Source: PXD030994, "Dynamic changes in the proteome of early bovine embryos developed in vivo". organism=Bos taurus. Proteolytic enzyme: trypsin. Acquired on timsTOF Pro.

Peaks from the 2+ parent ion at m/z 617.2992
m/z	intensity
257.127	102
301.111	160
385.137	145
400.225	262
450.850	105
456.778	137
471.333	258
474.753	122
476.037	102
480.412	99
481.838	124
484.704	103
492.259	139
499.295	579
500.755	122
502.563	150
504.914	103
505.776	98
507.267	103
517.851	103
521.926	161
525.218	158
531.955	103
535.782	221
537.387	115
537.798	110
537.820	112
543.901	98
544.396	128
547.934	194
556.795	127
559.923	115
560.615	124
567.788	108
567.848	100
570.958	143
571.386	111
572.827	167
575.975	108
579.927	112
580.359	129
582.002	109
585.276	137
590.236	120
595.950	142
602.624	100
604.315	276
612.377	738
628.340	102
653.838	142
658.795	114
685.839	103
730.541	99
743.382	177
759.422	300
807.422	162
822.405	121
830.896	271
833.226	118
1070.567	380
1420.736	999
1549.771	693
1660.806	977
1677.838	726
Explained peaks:
  400.225 y4
  499.295 y5
Assignment: AM(ox)AVSSGDVPGAR (about even, 60%); or something unlisted (about even, 40%)
Probable co-eluting peptide: GDQENVHPDVM(ox)LVQPR/3 at m/z 617.30, with y6 759.422, y9 1070.567, y12 1420.736, y13 1549.771, y14 1677.838